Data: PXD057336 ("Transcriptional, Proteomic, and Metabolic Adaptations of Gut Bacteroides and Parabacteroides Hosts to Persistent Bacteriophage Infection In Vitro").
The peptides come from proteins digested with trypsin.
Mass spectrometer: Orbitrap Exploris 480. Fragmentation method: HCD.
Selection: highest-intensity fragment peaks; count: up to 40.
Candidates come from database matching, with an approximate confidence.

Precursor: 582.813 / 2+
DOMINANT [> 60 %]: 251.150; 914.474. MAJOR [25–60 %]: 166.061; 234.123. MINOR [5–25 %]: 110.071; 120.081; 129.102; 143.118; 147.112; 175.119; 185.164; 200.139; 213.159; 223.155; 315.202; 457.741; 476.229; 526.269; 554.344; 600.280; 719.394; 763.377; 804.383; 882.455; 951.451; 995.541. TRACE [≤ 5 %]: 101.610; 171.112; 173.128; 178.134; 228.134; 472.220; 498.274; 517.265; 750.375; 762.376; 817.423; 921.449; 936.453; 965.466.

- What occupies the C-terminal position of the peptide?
  Lysine (K)

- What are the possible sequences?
  LHPTC(cam)IQPAK (0.99)

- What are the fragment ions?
  m/z 147.112: y1
m/z 315.202: y3
m/z 817.423: y7
m/z 914.474: y8
m/z 457.741: y8 2+
m/z 526.269: y9 2+
m/z 251.150: b2
m/z 129.102: y1-H2O
m/z 200.139: y2-H2O
m/z 517.265: y9-H2O 2+
m/z 223.155: a2
m/z 472.220: int(PTC(cam)I)
m/z 600.280: int(PTC(cam)IQ)
m/z 110.071: imm(H)

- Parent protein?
  Aspartokinase (BT_1375, Q8A7Z9, Bacteroides thetaiotaomicron), residues 256 to 265; the same sequence is also encoded elsewhere (other genes: 8).

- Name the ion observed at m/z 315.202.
  For m/z 315.202, the assignment is y3: the last 3 residues (PAK), charge 1+.

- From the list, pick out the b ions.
  b2.

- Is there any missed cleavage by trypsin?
  Count: 0.